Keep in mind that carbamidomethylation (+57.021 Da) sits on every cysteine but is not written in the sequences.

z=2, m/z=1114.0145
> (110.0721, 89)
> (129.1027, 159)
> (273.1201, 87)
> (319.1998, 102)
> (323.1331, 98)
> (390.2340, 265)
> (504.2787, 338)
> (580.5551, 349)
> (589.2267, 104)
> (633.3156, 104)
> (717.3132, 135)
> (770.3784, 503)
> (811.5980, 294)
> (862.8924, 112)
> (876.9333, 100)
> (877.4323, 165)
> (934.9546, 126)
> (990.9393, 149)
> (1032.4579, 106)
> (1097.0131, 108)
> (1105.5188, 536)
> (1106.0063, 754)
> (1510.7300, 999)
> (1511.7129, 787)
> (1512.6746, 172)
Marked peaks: y_3 +ATK = 319.1998, y_4 +A = 390.2340, y_5 +N = 504.2787, y_6 +E = 633.3156, y_7 +H = 770.3784, y_14 = 1510.7300, y_16(2+) +NK = 876.9333, b_3 +ANS = 273.1201, b_6 +SDN = 589.2267, b_7 +K = 717.3132, y_1-H2O = 129.1027, b_20-NH3(2+) = 1032.4579, parent-NH3(2+) = 1105.5188, H immonium = 110.0721, y_16(2+) isotope = 877.4323
Putative peptide: ANSSDNKPEANETVHENAATK
Match confidence: 90%
Precursor error: -0.2 ppm
Share of listed intensity explained: 56%
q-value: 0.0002
Protein match: Uncharacterized protein (PF3D7_1404200, Q8IM52)
Location: 2-22
Organism: Plasmodium falciparum
Neutral mass: 2226.014 Da

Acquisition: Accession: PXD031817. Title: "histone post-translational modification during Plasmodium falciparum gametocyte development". Material from Plasmodium falciparum 3D7 was analysed. Sample details: strain: 3D7; material: gametocytes; extract: acid-extracted histones, in-gel digest. The peptides come from proteins digested with trypsin. Instrument of acquisition: Q Exactive Plus.